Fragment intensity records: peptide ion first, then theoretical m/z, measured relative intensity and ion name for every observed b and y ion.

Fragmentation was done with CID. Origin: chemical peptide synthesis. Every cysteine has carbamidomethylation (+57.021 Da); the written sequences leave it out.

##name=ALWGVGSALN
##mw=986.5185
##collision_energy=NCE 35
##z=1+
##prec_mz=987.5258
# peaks
1. 371.208 / 1 <b3>
2. 428.229 / 8 <b4>
3. 461.235 / 6 <y5>
4. 527.298 / 12 <b5>
5. 560.304 / 5 <y6>
6. 584.319 / 11 <b6>
7. 617.325 / 18 <y7>
8. 671.351 / 15 <b7>
9. 742.388 / 53 <b8>
10. 803.405 / 32 <y8>
11. 855.472 / 100 <b9>
$$$$

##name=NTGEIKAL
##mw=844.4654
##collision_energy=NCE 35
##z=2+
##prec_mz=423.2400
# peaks
1. 132.102 / 6 <y1>
2. 203.139 / 8 <y2>
3. 216.098 / 40 <b2>
4. 273.119 / 4 <b3>
5. 331.234 / 15 <y3>
6. 357.693 / 8 <b7(2+)>
7. 366.219 / 12 <y7(2+)>
8. 402.162 / 16 <b4>
9. 444.318 / 19 <y4>
10. 515.246 / 7 <b5>
11. 573.361 / 9 <y5>
12. 630.382 / 100 <y6>
13. 643.341 / 8 <b6>
14. 714.378 / 17 <b7>
15. 731.430 / 12 <y7>
$$$$

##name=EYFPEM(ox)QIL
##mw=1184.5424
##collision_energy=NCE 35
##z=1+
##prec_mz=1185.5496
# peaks
1. 520.280 / 4 <y4>
2. 649.323 / 6 <y5>
3. 666.277 / 2 <b5>
4. 746.375 / 100 <y6>
5. 813.312 / 5 <b6>
6. 893.444 / 50 <y7>
7. 941.371 / 14 <b7>
8. 1054.455 / 60 <b8>
$$$$

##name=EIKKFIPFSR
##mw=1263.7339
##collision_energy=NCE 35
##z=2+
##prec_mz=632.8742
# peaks
1. 243.134 / 4 <b2>
2. 262.151 / 4 <y2>
3. 310.182 / 2 <y5(2+)>
4. 323.700 / 1 <b5(2+)>
5. 371.229 / 7 <b3>
6. 380.242 / 1 <b6(2+)>
7. 383.716 / 5 <y6(2+)>
8. 409.219 / 2 <y3>
9. 428.768 / 4 <b7(2+)>
10. 447.763 / 18 <y7(2+)>
11. 499.324 / 17 <b4>
12. 502.302 / 13 <b8(2+)>
13. 506.272 / 70 <y4>
14. 511.811 / 44 <y8(2+)>
15. 545.818 / 6 <b9(2+)>
16. 568.353 / 48 <y9(2+)>
17. 619.356 / 44 <y5>
18. 646.392 / 7 <b5>
19. 759.476 / 15 <b6>
20. 766.425 / 100 <y6>
21. 856.529 / 4 <b7>
22. 894.520 / 61 <y7>
23. 1003.598 / 2 <b8>
24. 1022.615 / 7 <y8>
25. 1090.630 / 7 <b9>
$$$$

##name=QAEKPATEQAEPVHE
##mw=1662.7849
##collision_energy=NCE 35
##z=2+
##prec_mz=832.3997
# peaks
1. 285.119 / 28 <y2>
2. 329.146 / 5 <b3>
3. 384.188 / 3 <y3>
4. 457.241 / 2 <b4>
5. 481.241 / 55 <y4>
6. 520.238 / 3 <y9(2+)>
7. 554.293 / 2 <b5>
8. 555.757 / 5 <y10(2+)>
9. 592.283 / 14 <b11(2+)>
10. 604.283 / 6 <y11(2+)>
11. 610.283 / 34 <y5>
12. 640.810 / 12 <b12(2+)>
13. 668.331 / 26 <y12(2+)>
14. 681.320 / 2 <y6>
15. 690.344 / 3 <b13(2+)>
16. 732.852 / 21 <y13(2+)>
17. 758.873 / 52 <b14(2+)>
18. 768.370 / 34 <y14(2+)>
19. 809.379 / 40 <y7>
20. 855.421 / 11 <b8>
21. 938.421 / 5 <y8>
22. 1039.469 / 27 <y9>
23. 1054.516 / 14 <b10>
24. 1110.506 / 4 <y10>
25. 1183.559 / 36 <b11>
26. 1207.559 / 100 <y11>
27. 1335.654 / 18 <y12>
28. 1379.680 / 7 <b13>
$$$$

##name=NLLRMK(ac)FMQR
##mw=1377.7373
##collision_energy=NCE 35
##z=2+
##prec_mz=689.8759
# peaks
1. 228.134 / 11 <b2>
2. 303.178 / 11 <y2>
3. 341.218 / 17 <b3>
4. 376.200 / 4 <y5(2+)>
5. 399.736 / 12 <b6(2+)>
6. 434.218 / 21 <y3>
7. 441.720 / 4 <y6(2+)>
8. 473.271 / 6 <b7(2+)>
9. 497.319 / 27 <b4>
10. 519.770 / 10 <y7(2+)>
11. 538.791 / 5 <b8(2+)>
12. 576.312 / 19 <y8(2+)>
13. 581.286 / 39 <y4>
14. 602.820 / 7 <b9(2+)>
15. 628.360 / 12 <b5>
16. 632.854 / 14 <y9(2+)>
17. 751.392 / 40 <y5>
18. 798.465 / 55 <b6>
19. 882.432 / 100 <y6>
20. 945.534 / 51 <b7>
21. 1038.534 / 3 <y7>
22. 1076.574 / 55 <b8>
23. 1151.618 / 2 <y8>
24. 1204.633 / 80 <b9>
$$$$

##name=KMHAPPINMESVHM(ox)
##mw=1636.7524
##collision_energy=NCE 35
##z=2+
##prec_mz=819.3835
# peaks
1. 397.202 / 6 <b3>
2. 468.239 / 37 <b4>
3. 489.213 / 2 <y4>
4. 565.292 / 4 <b5>
5. 575.281 / 4 <b10(2+)>
6. 585.768 / 6 <y10(2+)>
7. 662.344 / 4 <b6>
8. 668.331 / 2 <b12(2+)>
9. 689.816 / 31 <y12(2+)>
10. 736.860 / 69 <b13(2+)>
11. 749.296 / 4 <y6>
12. 755.336 / 55 <y13(2+)>
13. 775.428 / 16 <b7>
14. 863.339 / 6 <y7>
15. 889.471 / 2 <b8>
16. 1073.475 / 8 <y9>
17. 1170.528 / 100 <y10>
18. 1241.565 / 12 <y11>
19. 1335.655 / 4 <b12>
20. 1378.624 / 2 <y12>
21. 1472.714 / 2 <b13>
$$$$

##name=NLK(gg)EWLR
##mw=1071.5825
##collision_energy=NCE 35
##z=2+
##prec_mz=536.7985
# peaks
1. 175.119 / 14 <y1>
2. 228.134 / 12 <b2>
3. 288.203 / 17 <y2>
4. 423.235 / 44 <y5(2+)>
5. 449.743 / 1 <b6(2+)>
6. 470.272 / 46 <b3>
7. 474.282 / 36 <y3>
8. 479.777 / 100 <y6(2+)>
9. 599.315 / 9 <b4>
10. 603.325 / 88 <y4>
11. 785.394 / 8 <b5>
12. 845.463 / 88 <y5>
13. 898.478 / 18 <b6>
14. 958.547 / 2 <y6>
$$$$

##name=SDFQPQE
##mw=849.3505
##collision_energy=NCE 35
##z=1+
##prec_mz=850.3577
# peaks
1. 276.119 / 2 <y2>
2. 373.172 / 100 <y3>
3. 478.193 / 4 <b4>
4. 501.230 / 5 <y4>
5. 575.246 / 3 <b5>
6. 648.299 / 5 <y5>
7. 703.305 / 18 <b6>
$$$$